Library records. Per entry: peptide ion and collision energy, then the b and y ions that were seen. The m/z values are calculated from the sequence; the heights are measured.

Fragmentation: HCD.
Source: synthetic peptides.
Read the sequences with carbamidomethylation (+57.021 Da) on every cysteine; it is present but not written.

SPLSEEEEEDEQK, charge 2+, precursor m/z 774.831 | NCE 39
147.113 180 y1
185.092 999 b2
275.171 220 y2
298.176 420 b3
385.208 110 b4
404.214 170 y3
514.251 30 b5
519.241 310 y4
643.293 30 b6
648.284 170 y5
772.336 20 b7
777.326 130 y6
901.379 10 b8
906.369 100 y7
1035.411 100 y8
1164.454 70 y9
1251.486 210 y10
1364.570 70 y11

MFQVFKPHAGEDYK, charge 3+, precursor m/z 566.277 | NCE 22
279.116 158 b2
310.176 526 y2
407.175 105 b3
596.293 263 y10^2
645.828 368 y11^2
694.327 999 b12^2
709.857 631 y12^2
783.391 210 y13^2

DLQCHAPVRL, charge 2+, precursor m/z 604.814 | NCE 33
132.102 150 y1
229.118 360 b2
288.203 100 y2
346.714 210 y6^2
357.177 230 b3
387.271 40 y3
426.729 220 y7^2
484.324 999 y4
490.758 240 y8^2
517.208 90 b4
539.267 130 b9^2
547.300 420 y9^2
555.361 889 y5
654.266 140 b5
692.420 639 y6
725.304 200 b6
852.451 629 y7
921.425 40 b8
980.509 190 y8

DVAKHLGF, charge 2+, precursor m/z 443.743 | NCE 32
166.086 919 y1
215.103 240 b2
223.108 689 y2
276.150 340 b5^2
332.692 70 b6^2
336.192 70 y3
336.695 120 y6^2
361.203 90 b7^2
386.229 110 y7^2
414.235 160 b4
473.251 559 y4
551.294 999 b5
601.346 200 y5
664.378 150 b6
672.383 729 y6

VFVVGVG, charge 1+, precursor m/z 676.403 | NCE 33
175.108 80 y2
232.129 70 y3
247.144 999 b2
331.198 100 y4
346.213 659 b3
430.266 20 y5
445.281 40 b4
502.302 230 b5
601.371 30 b6

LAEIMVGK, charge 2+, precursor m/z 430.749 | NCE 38
147.113 849 y1
185.128 370 b2
204.134 999 y2
303.203 649 y3
314.171 689 b3
434.243 380 y4
547.327 130 y5
676.370 90 y6
747.407 140 y7

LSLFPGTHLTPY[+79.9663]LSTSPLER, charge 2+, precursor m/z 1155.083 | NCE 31
175.119 180 y1
201.123 80 b2
304.162 60 y2
314.207 150 b3
461.276 60 b4
514.298 230 y4
601.330 90 y5
702.378 60 y6
716.398 20 b7
789.410 150 y7
797.387 60 y13^2
853.457 200 b8
902.494 70 y8
924.948 979 y16^2
966.541 270 b9
998.482 220 y17^2
1055.024 30 y18^2
1067.588 300 b10
1242.577 999 y10
1343.624 539 y11
1456.708 170 y12
1593.767 110 y13
1848.889 60 y16

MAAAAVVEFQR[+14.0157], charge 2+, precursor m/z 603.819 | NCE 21
189.135 150 y1
203.085 210 b2
274.122 350 b3
345.159 400 b4
416.196 420 b5
464.262 140 y3
502.780 100 y9^2
515.265 500 b6
593.304 450 y4
614.333 170 b7
692.373 999 y5
743.376 80 b8
791.441 829 y6
862.478 619 y7
890.444 30 b9
933.515 260 y8
1004.552 250 y9
1018.503 40 b10
1075.589 60 y10

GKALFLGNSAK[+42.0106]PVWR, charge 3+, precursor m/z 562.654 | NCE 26
175.119 20 y1
186.124 30 b2
257.161 10 b3
279.163 170 y4^2
361.198 40 y2
364.216 90 y5^2
370.245 40 b4
399.735 20 y6^2
443.251 30 y7^2
444.751 30 b9^2
460.267 30 y3
500.272 40 y8^2
517.313 50 b5
557.319 999 y4
565.322 20 b11^2
585.325 20 y10^2
630.397 70 b6
658.859 10 y11^2
687.419 30 b7
715.401 30 y12^2
727.425 270 y5
798.462 110 y6
801.462 40 b8
885.494 40 y7
888.494 30 b9
959.531 120 b10
999.537 30 y8
1056.558 20 y9
1129.636 50 b11

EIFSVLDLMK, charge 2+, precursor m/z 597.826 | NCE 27
147.113 80 y1
243.134 420 b2
278.153 100 y2
390.202 30 b3
391.237 110 y3
403.228 20 y7^2
476.762 210 y8^2
506.264 220 y4
619.348 699 y5
718.417 440 y6
805.449 819 y7
952.517 999 y8
1065.601 10 y9

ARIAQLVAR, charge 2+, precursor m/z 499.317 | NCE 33
175.119 999 y1
653.409 500 b6
657.404 500 y6
752.478 250 b7
770.488 749 y7
823.515 250 b8

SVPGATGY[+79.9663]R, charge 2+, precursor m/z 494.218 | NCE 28
187.108 30 b2
401.168 999 y7^2
475.170 40 y3
576.218 70 y4
647.255 60 y5
704.276 180 y6
801.329 150 y7